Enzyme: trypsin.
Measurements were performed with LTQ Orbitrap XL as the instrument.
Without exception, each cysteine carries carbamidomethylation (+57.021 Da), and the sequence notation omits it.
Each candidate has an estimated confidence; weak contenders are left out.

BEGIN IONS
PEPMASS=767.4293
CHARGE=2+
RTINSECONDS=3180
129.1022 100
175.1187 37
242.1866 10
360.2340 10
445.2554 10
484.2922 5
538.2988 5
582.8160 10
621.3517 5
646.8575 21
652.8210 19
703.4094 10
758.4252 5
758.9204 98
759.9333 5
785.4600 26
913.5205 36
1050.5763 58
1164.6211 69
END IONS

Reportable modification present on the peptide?
Nope.

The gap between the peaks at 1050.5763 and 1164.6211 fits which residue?
gap=114.0448; residue=asparagine (N); residue mass=114.0429

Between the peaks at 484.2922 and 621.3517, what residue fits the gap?
Gap 137.0595: histidine (H), residue mass 137.0589.

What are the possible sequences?
GALKNHQNLIQAAR (confidence 0.90)

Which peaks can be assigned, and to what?
- y1, 175.1187
- int. LK, 242.1866
- y4, 445.2554
- b5, 484.2922
- y10^2, 582.8160
- b6, 621.3517
- y11^2, 646.8575
- y12^2, 703.4094
- precursor-18^2, 758.4252
- precursor-17^2, 758.9204
- y7, 785.4600
- y8, 913.5205
- y9, 1050.5763
- y10, 1164.6211

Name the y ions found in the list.
y1, y4, y7, y8, y9, y10, y11 and y12.

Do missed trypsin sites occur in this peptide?
The count is 1, after K4.

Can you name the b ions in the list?
b5 and b6.